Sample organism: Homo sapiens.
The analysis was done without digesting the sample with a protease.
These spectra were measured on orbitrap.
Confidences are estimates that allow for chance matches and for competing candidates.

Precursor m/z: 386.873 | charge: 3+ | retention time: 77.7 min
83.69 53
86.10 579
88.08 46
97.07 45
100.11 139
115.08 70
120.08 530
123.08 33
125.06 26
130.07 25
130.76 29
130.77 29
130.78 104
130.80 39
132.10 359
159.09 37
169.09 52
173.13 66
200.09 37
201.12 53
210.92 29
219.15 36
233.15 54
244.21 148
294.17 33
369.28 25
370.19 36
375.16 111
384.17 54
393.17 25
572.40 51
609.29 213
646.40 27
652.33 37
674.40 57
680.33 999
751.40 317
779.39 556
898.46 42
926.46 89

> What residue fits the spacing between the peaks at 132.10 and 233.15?
Delta = 101.05; match: threonine (T) (residue mass 101.05).

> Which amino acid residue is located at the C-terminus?
Leucine or isoleucine, written L/I.

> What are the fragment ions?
{"b(5)": 680.33, "immonium L/I": 86.10, "b(6)": 779.39, "immonium F": 120.08, "y(1)": 132.10, "a(6)": 751.40, "b(4)": 609.29, "b(7)": 926.46, "y(2)": 233.15, "a(7)": 898.46, "a(5)": 652.33, "immonium W": 159.09, "b(2)": 294.17}

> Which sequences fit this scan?
RHWEAVFTL
P(correct): 0.99

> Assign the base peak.
m/z 680.33 is labelled b(5), which refers to the first 5 residues (RHWEA), charge 1+.